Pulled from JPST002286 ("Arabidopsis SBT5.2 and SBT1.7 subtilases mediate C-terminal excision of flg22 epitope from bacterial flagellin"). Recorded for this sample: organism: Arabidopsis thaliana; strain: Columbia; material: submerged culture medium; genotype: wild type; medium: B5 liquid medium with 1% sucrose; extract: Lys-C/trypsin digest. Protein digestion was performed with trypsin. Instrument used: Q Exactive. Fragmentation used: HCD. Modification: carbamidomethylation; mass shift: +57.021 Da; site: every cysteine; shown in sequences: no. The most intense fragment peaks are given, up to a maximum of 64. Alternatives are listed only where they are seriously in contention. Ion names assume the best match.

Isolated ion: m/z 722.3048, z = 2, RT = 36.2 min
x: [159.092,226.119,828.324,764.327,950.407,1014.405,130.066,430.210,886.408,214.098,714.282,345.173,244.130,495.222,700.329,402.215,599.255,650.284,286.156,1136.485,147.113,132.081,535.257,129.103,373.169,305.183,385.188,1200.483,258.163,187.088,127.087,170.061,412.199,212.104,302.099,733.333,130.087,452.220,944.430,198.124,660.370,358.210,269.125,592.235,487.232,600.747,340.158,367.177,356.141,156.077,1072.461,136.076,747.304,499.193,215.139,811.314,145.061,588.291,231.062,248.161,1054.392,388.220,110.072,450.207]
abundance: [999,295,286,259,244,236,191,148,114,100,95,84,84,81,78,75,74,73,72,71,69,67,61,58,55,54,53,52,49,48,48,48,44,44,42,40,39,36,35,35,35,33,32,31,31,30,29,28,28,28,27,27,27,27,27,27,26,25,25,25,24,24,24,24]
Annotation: {"y1 +K": 147.113, "y2 +T": 248.161, "y3 +G": 305.183, "y4 +M(ox)": 452.220, "y5 +M(ox)": 599.255, "y6 +D": 714.282, "y7 +N": 828.324, "y8 +W": 1014.405, "y9 +W": 1200.483, "y9^2": 600.747, "y10^2 +V": 650.284, "b2 +GS": 145.061, "b3 +V": 244.130, "b4 +W": 430.210, "y1-18": 129.103, "y1-17": 130.087, "y4-64": 388.220, "y5-64": 535.257, "y7-64": 764.327, "y8-64": 950.407, "y8-17^2": 499.193, "y9-64": 1136.485, "y9-17^2": 592.235, "b3-18": 226.119, "b4-18": 412.199, "a4": 402.215, "int(VW-28)": 258.163, "int(VW)": 286.156, "int(WW-28)": 345.173, "int(WW)": 373.169, "imm. W": 159.092}
First choice: GSVWWNDM(ox)M(ox)GTK
Reliability: 99%
Chemical formula: C62H90N16O20S2
Monoisotopic mass: 1442.5959 Da
Mass error: -0.6 ppm
Intensity explained: 71%
Backbone bonds with an ion: 10 of 11
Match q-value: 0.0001
Order not shown by the fragments: G1-S2